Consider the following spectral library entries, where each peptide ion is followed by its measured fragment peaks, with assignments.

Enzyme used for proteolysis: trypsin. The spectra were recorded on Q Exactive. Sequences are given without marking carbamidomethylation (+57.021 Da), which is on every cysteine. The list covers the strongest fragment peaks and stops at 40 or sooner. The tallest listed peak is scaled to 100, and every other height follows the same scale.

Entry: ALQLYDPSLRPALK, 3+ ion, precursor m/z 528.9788
157.134 71 a2
171.149 9
173.129 8
185.129 25 b2
196.145 14
197.129 20
214.155 24 internal-LQ-CO
224.139 11
228.134 9
233.092 8
233.165 7
242.150 17 internal-LQ
249.160 19
251.102 8 internal-YD-CO
260.197 7 y2
279.098 18 internal-YD
281.113 19
310.213 8
313.187 18 b3
392.181 8 internal-LYD
428.287 11 y4
441.282 72 y8 2+
454.278 30 internal-PSLR
498.797 8 y9 2+
502.230 22
503.227 7
551.323 11
580.329 7 y10 2+
622.372 7 internal-PSLRPA
665.435 7
692.389 9 y12-NH3 2+
697.473 7 y6
707.453 11
735.451 20
753.462 14
778.524 9
784.507 18 y7
881.557 100 y8
996.584 19 y9
1159.648 13 y10
Confidence in the match: 0.99